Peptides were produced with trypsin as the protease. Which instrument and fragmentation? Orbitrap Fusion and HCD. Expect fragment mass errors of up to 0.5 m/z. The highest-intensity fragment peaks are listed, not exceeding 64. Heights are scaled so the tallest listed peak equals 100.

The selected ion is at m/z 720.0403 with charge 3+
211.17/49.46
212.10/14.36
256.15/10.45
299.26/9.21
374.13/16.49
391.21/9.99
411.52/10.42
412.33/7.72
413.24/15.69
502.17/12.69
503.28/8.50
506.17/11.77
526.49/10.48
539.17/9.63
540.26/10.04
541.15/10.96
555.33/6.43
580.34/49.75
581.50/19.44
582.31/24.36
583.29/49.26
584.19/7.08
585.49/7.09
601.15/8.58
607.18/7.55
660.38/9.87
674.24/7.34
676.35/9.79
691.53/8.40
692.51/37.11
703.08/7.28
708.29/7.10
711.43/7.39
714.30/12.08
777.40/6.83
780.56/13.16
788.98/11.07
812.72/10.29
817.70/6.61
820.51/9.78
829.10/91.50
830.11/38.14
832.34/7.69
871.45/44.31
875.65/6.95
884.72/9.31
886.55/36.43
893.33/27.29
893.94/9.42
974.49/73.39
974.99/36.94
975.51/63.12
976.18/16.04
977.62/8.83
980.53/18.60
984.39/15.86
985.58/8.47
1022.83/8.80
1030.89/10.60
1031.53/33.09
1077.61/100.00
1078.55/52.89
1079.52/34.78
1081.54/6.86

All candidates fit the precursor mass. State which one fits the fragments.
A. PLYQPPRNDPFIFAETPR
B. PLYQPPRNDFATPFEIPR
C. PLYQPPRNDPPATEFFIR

Candidate C: PLYQPPRNDPPATEFFIR.

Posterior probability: 99%
Annotated peaks: 211.17 -> b2; 374.13 -> b3; 502.17 -> b4; 539.17 -> y9^2; 541.15 -> b9^2; 582.31 -> y4; 711.43 -> y5; 714.30 -> precursor-H2O^3; 780.56 -> y13^2; 788.98 -> b14^2; 829.10 -> y14^2; 893.33 -> y15^2; 974.49 -> y16^2; 980.53 -> y8; 1031.53 -> y17^2; 1077.61 -> y9; 1078.55 -> y9 M+1; 1081.54 -> b9